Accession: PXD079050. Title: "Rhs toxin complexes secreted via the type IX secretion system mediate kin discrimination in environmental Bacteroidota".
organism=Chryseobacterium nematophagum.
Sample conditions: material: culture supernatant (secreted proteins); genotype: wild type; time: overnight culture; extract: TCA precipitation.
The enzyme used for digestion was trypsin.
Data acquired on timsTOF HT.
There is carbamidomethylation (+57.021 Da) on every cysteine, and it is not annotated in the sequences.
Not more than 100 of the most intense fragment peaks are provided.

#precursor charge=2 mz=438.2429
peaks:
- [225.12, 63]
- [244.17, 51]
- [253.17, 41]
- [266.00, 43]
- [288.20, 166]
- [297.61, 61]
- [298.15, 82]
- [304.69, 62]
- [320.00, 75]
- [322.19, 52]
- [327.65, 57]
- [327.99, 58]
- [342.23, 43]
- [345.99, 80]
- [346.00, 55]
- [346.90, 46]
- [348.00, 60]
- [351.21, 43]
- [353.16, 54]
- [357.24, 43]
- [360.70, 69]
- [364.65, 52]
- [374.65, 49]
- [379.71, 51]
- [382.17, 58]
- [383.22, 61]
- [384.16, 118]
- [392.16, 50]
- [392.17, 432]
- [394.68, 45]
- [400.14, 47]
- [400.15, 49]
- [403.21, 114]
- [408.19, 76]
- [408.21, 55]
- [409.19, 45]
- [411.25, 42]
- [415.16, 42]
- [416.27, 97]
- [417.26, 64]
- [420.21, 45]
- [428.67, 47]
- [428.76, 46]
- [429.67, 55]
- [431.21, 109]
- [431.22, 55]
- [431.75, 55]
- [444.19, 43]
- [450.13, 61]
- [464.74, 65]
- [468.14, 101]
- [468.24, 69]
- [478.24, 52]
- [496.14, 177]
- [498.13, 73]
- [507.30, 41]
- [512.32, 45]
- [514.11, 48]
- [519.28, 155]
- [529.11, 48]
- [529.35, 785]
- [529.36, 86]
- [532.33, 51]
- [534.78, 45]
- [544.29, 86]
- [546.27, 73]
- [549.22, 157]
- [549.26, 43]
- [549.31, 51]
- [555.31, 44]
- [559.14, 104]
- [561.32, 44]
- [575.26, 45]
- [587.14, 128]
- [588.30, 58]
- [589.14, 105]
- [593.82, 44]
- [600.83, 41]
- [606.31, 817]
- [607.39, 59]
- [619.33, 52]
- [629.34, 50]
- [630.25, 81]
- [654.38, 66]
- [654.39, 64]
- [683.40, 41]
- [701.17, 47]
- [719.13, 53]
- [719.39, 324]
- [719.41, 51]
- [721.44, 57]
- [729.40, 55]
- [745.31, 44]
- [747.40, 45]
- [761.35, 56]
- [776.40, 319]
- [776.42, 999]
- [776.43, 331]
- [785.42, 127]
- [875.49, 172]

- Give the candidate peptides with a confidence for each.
  VGISVEGSK
Estimated probability: 98%

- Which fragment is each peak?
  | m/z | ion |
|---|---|
| 379.71 | y8-H2O(2+) |
| 420.21 | y4 |
| 519.28 | y5 |
| 588.30 | y6-H2O |
| 606.31 | y6 |
| 719.39 | y7 |
| 776.42 | y8 |

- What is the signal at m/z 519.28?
  At m/z 519.28: y5, corresponding to the last 5 residues (VEGSK), charge 1+.

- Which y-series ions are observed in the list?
  y4, y5, y6, y7 and y8.

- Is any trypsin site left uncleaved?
  No, none.